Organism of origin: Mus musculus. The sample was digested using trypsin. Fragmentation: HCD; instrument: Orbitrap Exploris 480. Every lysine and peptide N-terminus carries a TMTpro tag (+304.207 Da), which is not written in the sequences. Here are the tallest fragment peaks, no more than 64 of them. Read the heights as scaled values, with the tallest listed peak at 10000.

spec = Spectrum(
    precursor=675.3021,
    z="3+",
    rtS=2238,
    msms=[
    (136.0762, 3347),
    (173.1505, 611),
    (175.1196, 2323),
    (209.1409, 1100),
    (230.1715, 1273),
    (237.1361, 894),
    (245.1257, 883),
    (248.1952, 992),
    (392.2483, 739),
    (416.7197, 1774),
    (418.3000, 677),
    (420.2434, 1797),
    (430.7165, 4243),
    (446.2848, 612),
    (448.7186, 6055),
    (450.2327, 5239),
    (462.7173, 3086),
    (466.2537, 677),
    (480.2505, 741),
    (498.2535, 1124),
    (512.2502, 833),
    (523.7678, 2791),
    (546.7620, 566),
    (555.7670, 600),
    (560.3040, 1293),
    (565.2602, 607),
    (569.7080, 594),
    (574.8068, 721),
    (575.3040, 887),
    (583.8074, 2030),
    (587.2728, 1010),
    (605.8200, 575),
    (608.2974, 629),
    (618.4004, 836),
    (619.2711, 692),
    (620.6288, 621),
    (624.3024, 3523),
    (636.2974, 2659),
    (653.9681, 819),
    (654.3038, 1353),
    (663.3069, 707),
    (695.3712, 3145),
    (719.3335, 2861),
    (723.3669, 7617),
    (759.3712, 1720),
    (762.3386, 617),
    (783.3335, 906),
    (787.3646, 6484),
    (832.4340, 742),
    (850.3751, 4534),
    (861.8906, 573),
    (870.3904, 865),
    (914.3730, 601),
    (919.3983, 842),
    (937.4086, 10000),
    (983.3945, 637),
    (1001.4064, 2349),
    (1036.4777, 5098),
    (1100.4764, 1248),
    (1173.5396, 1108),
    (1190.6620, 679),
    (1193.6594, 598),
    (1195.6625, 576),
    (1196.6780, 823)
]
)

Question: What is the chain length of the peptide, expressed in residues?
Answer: 15 amino acid residues.

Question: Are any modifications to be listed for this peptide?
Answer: Yes. Present: oxidation on M2 and oxidation on M9.

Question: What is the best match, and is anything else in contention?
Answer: {"DM[+15.9949]GYHVSMM[+15.9949]ADSTSR": "fairly high", "DM[+15.9949]GYHVSM[+15.9949]MADSTSR": "very low"}

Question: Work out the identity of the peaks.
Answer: [(937.4086, "y9-64"), (723.3669, "b4-64"), (787.3646, "b4"), (450.2327, "y4"), (1036.4777, "y10-64"), (850.3751, "y8-64"), (624.3024, "b3"), (136.0762, "Imm-Y"), (462.7173, "b5^2"), (719.3335, "y7-64"), (636.2974, "y6"), (1001.4064, "y9"), (175.1196, "y1"), (420.2434, "b1"), (759.3712, "a4"), (654.3038, "p-64^3 iso1"), (560.3040, "b3-64"), (1100.4764, "y10"), (1173.5396, "y11-64"), (587.2728, "y11-64^2"), (783.3335, "y7"), (245.1257, "y2-17"), (512.2502, "b6^2"), (653.9681, "p-64^3"), (392.2483, "a1"), (619.2711, "y11^2"), (983.3945, "y9-18"), (565.2602, "y5"), (914.3730, "y8"), (555.7670, "b7^2"), (546.7620, "b7-18^2")]

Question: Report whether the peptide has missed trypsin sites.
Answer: Missed sites: 0.

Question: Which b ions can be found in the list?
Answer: b1, b3, b4, b5, b6 and b7.

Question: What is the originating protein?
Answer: V-type proton ATPase catalytic subunit A (Atp6v1a, P50516), residues 339 to 353.